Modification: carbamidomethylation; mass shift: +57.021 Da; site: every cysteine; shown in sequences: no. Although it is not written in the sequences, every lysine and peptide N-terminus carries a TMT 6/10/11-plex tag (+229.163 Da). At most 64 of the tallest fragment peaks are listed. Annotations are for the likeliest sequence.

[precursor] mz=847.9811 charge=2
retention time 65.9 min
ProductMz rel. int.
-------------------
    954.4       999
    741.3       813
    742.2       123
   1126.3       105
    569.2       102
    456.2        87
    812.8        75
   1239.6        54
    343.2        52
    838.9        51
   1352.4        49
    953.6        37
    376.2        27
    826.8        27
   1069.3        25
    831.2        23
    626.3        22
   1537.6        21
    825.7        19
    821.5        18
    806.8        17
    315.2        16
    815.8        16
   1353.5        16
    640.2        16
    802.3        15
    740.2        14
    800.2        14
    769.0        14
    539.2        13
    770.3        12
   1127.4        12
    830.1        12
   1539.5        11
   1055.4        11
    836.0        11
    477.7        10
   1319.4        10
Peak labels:
376.2: y1
954.4: y6
1069.3: y7
1126.3: y8
1239.6: y9
1352.4: y10
343.2: b1
456.2: b2
569.2: b3
626.3: b4
741.3: b5
1055.4: b8
838.9: parent-H2O++
742.2: b5 isotope
1127.4: y8 isotope
1353.5: y10 isotope
Putative IDs:
1) ILIGDPGCTYK - secure
Calculated mass: 1693.9479 Da | Explained intensity: 86% | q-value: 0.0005 | Source protein: Alpha-ketoglutarate-dependent dioxygenase FTO (Fto, Q8BGW1) | Position in protein: 97-107 | Observed mass: 1693.948 Da

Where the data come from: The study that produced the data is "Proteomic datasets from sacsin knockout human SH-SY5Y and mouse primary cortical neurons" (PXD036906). The material is from Mus musculus. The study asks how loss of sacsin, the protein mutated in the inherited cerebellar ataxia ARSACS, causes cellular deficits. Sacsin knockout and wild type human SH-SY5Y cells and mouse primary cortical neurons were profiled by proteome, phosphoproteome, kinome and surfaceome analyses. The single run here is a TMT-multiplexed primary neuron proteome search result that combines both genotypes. The enzyme used for digestion was trypsin. Acquired with CID fragmentation. Fragment masses are of low resolution, good to about 0.5 m/z.